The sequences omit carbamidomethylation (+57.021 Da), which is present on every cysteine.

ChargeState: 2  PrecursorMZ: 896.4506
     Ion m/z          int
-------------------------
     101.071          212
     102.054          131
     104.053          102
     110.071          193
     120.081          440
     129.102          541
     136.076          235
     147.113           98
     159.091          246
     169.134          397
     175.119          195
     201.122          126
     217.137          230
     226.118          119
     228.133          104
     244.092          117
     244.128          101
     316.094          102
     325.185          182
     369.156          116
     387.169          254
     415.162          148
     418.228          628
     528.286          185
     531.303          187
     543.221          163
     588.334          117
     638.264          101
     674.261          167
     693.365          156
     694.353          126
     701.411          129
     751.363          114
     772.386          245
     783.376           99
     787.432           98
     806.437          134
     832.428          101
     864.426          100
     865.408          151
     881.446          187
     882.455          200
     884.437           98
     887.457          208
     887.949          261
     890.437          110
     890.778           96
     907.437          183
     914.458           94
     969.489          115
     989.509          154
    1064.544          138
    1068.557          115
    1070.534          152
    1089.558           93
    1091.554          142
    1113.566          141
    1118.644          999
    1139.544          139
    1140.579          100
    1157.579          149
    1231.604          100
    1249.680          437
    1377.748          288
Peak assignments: no assignments
Candidates, best first: none found
Neutral mass: 1790.887 Da

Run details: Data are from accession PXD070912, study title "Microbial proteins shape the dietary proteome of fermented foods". Metaproteomic survey of 17 fermented foods, each analysed in triplicate, to measure how much microbial protein contributes to the food proteome. This subset holds three tempeh runs. The digestion used trypsin. Peptides were fragmented with HCD and the spectra were recorded on Orbitrap Exploris 480.